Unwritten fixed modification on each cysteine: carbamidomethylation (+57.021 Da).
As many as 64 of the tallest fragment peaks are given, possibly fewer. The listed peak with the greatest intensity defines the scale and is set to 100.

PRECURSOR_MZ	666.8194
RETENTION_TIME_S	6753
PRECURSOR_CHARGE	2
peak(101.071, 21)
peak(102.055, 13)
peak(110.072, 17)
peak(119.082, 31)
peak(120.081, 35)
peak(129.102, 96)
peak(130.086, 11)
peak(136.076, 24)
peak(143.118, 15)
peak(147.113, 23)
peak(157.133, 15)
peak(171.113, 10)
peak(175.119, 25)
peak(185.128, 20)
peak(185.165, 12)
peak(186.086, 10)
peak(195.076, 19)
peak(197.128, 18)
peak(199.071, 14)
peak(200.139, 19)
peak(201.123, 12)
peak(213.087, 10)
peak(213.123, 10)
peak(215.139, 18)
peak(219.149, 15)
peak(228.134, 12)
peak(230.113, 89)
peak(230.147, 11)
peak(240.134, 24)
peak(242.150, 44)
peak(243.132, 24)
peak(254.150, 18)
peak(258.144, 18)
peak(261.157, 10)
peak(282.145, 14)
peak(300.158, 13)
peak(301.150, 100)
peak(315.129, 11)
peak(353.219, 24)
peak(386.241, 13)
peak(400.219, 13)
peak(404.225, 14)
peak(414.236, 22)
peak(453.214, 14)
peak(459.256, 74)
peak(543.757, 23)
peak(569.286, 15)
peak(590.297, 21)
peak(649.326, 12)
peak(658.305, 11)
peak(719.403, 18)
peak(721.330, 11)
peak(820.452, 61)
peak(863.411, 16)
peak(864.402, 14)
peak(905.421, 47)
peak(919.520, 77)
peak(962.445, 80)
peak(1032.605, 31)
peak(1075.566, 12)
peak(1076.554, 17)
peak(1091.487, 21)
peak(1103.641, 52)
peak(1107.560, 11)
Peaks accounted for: 147.113 is y1 +K, 459.256 is y5, 590.297 is y6 +M, 721.330 is y7 +M, 905.421 is y9 +PS, 453.214 is y9++, 962.445 is y10 +G, 1091.487 is y11 +E, 242.150 is b3 +GAL, 129.102 is y1-H2O, 130.086 is y1-NH3, 230.147 is y2-H2O, 101.071 is a2, 658.305 is parent-NH3++, 282.145 is internal LEG-H2O, 300.158 is internal LEG, 102.055 is Imm-E
Top candidate: GALEGPSMMPGGTK
Conf.: confident
Precursor mass error: +2.2 ppm
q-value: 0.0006

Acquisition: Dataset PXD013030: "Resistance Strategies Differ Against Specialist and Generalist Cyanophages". Conditions of this sample: organism: Synechococcus; treatment: cyanophage infection. Cleaved with trypsin. Run on Q Exactive, fragmented with HCD.